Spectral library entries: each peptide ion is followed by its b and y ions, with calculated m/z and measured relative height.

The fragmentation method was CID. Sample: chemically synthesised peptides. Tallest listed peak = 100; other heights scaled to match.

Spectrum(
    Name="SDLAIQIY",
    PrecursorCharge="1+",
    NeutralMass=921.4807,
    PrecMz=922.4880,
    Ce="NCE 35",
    data={316.150: (2, "b3+"), 387.187: (5, "b4+"), 423.224: (7, "y3+"), 500.271: (12, "b5+"), 536.308: (2, "y4+"), 628.330: (26, "b6+"), 720.429: (1, "y6+"), 741.414: (100, "b7+")}
)

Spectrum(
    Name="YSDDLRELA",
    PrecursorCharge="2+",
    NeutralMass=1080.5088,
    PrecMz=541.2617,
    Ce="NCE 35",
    data={203.139: (3, "y2+"), 251.103: (12, "b2+"), 332.182: (2, "y3+"), 358.701: (1, "y6++"), 366.130: (6, "b3+"), 375.674: (6, "b6++"), 416.214: (4, "y7++"), 440.196: (13, "b7++"), 459.730: (4, "y8++"), 481.157: (16, "b4+"), 488.283: (33, "y4+"), 496.738: (100, "b8++"), 594.241: (6, "b5+"), 601.367: (16, "y5+"), 716.394: (13, "y6+"), 750.342: (9, "b6+"), 831.421: (48, "y7+"), 879.384: (16, "b7+"), 918.453: (13, "y8+"), 992.468: (4, "b8+")}
)

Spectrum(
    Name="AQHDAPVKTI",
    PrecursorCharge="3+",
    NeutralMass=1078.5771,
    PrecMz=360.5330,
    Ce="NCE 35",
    data={132.102: (2, "y1+"), 200.103: (1, "b2+"), 226.598: (13, "b4++"), 230.660: (1, "y4++"), 233.150: (2, "y2+"), 262.117: (28, "b5++"), 279.186: (100, "y5++"), 310.643: (18, "b6++"), 314.705: (5, "y6++"), 337.162: (3, "b3+"), 424.225: (2, "b8++"), 440.748: (7, "y8++"), 452.189: (9, "b4+"), 460.313: (14, "y4+"), 474.749: (7, "b9++"), 504.777: (6, "y9++"), 523.226: (39, "b5+"), 557.366: (38, "y5+"), 628.403: (4, "y6+"), 719.347: (1, "b7+")}
)

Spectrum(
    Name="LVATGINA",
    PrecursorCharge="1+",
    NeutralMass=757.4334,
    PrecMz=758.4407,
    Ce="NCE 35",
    data={284.197: (4, "b3+"), 317.182: (2, "y3+"), 374.203: (4, "y4+"), 385.245: (7, "b4+"), 442.266: (20, "b5+"), 475.251: (49, "y5+"), 546.288: (58, "y6+"), 555.350: (100, "b6+"), 645.357: (2, "y7+"), 669.393: (40, "b7+")}
)

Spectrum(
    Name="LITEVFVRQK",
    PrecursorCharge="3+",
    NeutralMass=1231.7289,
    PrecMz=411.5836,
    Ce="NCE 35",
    data={227.175: (7, "b2+"), 388.742: (2, "y6++"), 453.264: (1, "y7++"), 503.788: (100, "y8++"), 560.330: (4, "y9++")}
)

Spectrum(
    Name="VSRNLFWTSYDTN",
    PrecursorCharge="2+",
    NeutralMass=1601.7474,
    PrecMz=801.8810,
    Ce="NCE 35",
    data={234.108: (3, "y2+"), 343.209: (3, "b3+"), 349.135: (5, "y3+"), 452.245: (2, "b7++"), 457.252: (5, "b4+"), 502.769: (7, "b8++"), 512.199: (10, "y4+"), 570.336: (37, "b5+"), 599.231: (32, "y5+"), 627.817: (5, "b10++"), 685.330: (28, "b11++"), 700.278: (57, "y6+"), 708.831: (17, "y11++"), 717.404: (87, "b6+"), 735.854: (95, "b12++"), 752.347: (22, "y12++"), 886.358: (52, "y7+"), 903.484: (100, "b7+"), 1004.531: (70, "b8+"), 1033.426: (18, "y8+"), 1091.563: (32, "b9+"), 1146.510: (2, "y9+"), 1254.627: (30, "b10+"), 1260.553: (3, "y10+"), 1369.654: (23, "b11+"), 1416.654: (2, "y11+"), 1470.701: (3, "b12+")}
)

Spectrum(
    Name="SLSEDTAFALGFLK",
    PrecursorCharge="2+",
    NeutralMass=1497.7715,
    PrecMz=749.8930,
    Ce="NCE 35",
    data={260.197: (10, "y2+"), 288.155: (5, "b3+"), 407.265: (31, "y3+"), 417.198: (5, "b4+"), 464.287: (100, "y4+"), 532.225: (13, "b5+"), 577.371: (37, "y5+"), 606.319: (1, "y11++"), 633.273: (15, "b6+"), 648.408: (51, "y6+"), 649.835: (52, "y12++"), 704.310: (25, "b7+"), 706.377: (2, "y13++"), 795.476: (89, "y7+"), 851.378: (18, "b8+"), 866.513: (39, "y8+"), 922.415: (18, "b9+"), 967.561: (34, "y9+"), 1035.499: (33, "b10+"), 1082.588: (41, "y10+"), 1092.521: (22, "b11+"), 1211.631: (16, "y11+"), 1239.589: (16, "b12+"), 1298.663: (66, "y12+"), 1352.673: (14, "b13+")}
)

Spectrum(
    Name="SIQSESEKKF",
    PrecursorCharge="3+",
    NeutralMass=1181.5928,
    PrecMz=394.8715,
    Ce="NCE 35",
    data={166.086: (4, "y1+"), 201.123: (15, "b2+"), 211.642: (3, "y3++"), 294.181: (3, "y2+"), 319.679: (1, "y5++"), 329.182: (3, "b3+"), 384.200: (2, "y6++"), 427.716: (13, "y7++"), 491.746: (100, "y8++"), 509.264: (6, "b9++"), 548.288: (2, "y9++"), 551.319: (2, "y4+")}
)

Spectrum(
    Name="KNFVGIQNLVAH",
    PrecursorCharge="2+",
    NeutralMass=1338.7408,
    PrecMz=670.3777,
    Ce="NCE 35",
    data={227.114: (24, "y2+"), 243.145: (7, "b2+"), 326.182: (10, "y3+"), 330.197: (1, "b6++"), 390.214: (6, "b3+"), 397.730: (3, "y7++"), 426.240: (2, "y8++"), 439.266: (5, "y4+"), 451.248: (2, "b8++"), 475.775: (3, "y9++"), 489.282: (16, "b4+"), 507.790: (5, "b9++"), 546.303: (5, "b5+"), 549.309: (4, "y10++"), 553.309: (22, "y5+"), 557.324: (6, "b10++"), 592.843: (4, "b11++"), 606.330: (8, "y11++"), 659.388: (13, "b6+"), 681.368: (13, "y6+"), 787.446: (7, "b7+"), 794.452: (13, "y7+"), 851.473: (100, "y8+"), 901.489: (5, "b8+"), 950.542: (38, "y9+"), 1014.573: (18, "b9+"), 1097.610: (32, "y10+"), 1113.641: (64, "b10+"), 1184.679: (81, "b11+"), 1211.653: (37, "y11+")}
)

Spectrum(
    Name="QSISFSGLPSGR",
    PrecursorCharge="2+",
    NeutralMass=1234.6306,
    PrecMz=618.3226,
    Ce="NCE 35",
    data={216.098: (2, "b2+"), 329.182: (6, "b3+"), 416.214: (100, "b4+"), 510.777: (2, "y10++"), 529.309: (12, "y5+"), 586.331: (22, "y6+"), 673.363: (34, "y7+"), 820.420: (26, "b8+"), 907.463: (22, "y9+"), 1020.547: (8, "y10+")}
)

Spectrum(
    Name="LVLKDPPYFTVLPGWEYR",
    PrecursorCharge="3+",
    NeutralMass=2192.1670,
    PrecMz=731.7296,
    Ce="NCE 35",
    data={338.182: (2, "y2+"), 404.193: (12, "y6++"), 454.339: (2, "b4+"), 460.735: (7, "y7++"), 467.225: (2, "y3+"), 537.305: (2, "b9++"), 560.793: (2, "y9++"), 569.366: (2, "b5+"), 587.829: (15, "b10++"), 634.327: (2, "y10++"), 637.363: (62, "b11++"), 653.304: (3, "y4+"), 666.419: (2, "b6+"), 693.905: (100, "b12++"), 710.326: (5, "y5+"), 715.859: (2, "y11++"), 742.432: (1, "b13++"), 770.942: (4, "b14++"), 807.378: (94, "y6+"), 863.982: (3, "b15++"), 920.462: (28, "y7+"), 926.535: (2, "b8+"), 928.503: (3, "b16++"), 1010.035: (1, "b17++"), 1019.531: (2, "y8+"), 1073.603: (2, "b9+"), 1120.579: (1, "y9+"), 1174.651: (1, "b10+"), 1273.719: (2, "b11+"), 1386.803: (3, "b12+")}
)